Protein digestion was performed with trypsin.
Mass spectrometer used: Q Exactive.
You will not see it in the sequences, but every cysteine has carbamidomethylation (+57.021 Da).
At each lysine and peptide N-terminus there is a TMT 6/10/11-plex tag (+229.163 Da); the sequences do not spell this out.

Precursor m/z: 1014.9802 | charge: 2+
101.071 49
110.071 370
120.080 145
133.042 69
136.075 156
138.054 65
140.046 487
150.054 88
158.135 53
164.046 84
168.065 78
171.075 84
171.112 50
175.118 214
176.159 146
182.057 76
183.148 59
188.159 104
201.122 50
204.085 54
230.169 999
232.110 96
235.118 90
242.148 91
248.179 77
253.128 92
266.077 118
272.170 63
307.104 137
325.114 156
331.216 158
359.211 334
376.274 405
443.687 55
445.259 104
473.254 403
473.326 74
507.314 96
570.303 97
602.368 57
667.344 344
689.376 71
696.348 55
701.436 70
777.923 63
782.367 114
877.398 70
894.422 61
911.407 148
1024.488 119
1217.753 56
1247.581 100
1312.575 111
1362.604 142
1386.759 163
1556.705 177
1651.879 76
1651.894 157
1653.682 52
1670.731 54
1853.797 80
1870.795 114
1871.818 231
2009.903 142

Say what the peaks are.
  376.274 y1
  507.314 y2
  667.344 y3
  782.367 y4
  911.407 y5
  1024.488 y6
  1312.575 y8
  1556.705 y10
  1670.731 y11
  359.211 b1
  473.254 b2
  570.303 b3
  877.398 b5
  1247.581 b8
  1362.604 b9
  1653.682 b11
  331.216 a1
  445.259 a2
  101.071 Q immonium
  120.080 F immonium
  133.042 C(cam) immonium
  230.169 whole tag

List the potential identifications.
ENPFCQLEDCMK, 0.99

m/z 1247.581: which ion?
m/z 1247.581 is labelled b8, which refers to the first 8 residues (ENPFCQLE), charge 1+.